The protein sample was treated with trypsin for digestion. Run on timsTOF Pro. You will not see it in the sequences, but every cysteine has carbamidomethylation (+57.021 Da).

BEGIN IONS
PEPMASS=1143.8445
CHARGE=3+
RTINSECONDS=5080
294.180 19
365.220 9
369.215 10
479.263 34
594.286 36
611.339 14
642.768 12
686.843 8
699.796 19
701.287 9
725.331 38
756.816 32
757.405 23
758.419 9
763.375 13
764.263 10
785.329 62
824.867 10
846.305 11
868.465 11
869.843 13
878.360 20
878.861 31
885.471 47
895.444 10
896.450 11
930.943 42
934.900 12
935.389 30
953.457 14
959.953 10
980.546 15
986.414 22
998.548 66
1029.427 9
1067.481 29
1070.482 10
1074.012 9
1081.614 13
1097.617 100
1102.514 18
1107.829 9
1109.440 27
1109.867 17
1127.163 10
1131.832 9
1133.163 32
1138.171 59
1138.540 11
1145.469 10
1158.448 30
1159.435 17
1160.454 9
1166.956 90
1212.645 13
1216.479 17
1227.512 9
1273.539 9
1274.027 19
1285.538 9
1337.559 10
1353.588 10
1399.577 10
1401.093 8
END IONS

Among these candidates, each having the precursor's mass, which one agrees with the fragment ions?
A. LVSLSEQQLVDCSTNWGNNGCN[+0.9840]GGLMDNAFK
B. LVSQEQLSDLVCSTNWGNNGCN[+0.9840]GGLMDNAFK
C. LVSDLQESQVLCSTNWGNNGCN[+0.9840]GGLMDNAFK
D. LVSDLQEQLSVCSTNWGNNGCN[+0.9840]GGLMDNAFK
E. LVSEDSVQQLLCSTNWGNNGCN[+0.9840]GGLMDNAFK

A, LVSLSEQQLVDCSTNWGNNGCN[+0.9840]GGLMDNAFK.

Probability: 95%
Interpreted peaks:
294.180  y2
365.220  y3
479.263  y4
594.286  y5
611.339  b6-H2O
642.768  y12^2
699.796  y13^2
725.331  y6
756.816  y14^2
757.405  b7
785.329  y15^2
869.843  y16-NH3^2
878.360  y16^2
878.861  y16^2 iso1
885.471  b8
895.444  y8
896.450  y8 iso1
935.389  y17^2
980.546  b9-H2O
998.548  b9
1029.427  y19^2
1067.481  y10
1097.617  b10
1109.440  y20^2
1138.171  p-NH3^3
1158.448  y21-NH3^2
1166.956  y21^2
1212.645  b11
1216.479  y22^2
1227.512  y11
1401.093  y25^2